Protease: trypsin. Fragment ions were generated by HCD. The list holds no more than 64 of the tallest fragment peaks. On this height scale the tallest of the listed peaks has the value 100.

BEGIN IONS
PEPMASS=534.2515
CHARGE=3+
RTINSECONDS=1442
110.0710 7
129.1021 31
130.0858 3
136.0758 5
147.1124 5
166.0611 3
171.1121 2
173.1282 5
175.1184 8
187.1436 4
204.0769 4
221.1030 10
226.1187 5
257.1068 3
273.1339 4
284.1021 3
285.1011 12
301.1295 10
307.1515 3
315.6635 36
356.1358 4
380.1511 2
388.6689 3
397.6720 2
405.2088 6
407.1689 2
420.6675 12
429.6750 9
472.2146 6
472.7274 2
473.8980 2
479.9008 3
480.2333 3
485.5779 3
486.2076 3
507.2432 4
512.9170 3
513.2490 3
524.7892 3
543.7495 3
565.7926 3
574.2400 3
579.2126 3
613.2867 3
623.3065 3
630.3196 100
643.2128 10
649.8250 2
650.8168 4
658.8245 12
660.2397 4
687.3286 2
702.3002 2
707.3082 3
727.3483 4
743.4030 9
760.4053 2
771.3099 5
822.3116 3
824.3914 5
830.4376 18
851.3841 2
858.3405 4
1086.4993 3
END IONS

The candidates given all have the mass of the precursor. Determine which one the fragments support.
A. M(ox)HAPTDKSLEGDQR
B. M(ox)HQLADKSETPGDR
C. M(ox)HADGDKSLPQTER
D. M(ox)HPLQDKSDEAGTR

Option C.

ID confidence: confident, 99%
Peak identities: y1 (175.12), y3 (405.21), y5 (630.32), y5^2+ (315.66), y6 (743.40), y7 (830.44), y10^2+ (565.79), y11^2+ (623.31), y12^2+ (658.82), y13^2+ (727.35), b2 (285.10), b3 (356.14), b6 (643.21), b7 (771.31), b8 (858.34), b8^2+ (429.68), y5-NH3 (613.29), y5-NH3^2+ (307.15), y12-H2O^2+ (649.83), b2-CH4SO (221.10), b4-CH4SO (407.17), b6-CH4SO (579.21), b7-CH4SO (707.31), b8-H2O^2+ (420.67), a2 (257.11), p-CH4SO^3+ (512.92), int PQ (226.12), immonium H (110.07), p-CH4SO^3+ isotope (513.25)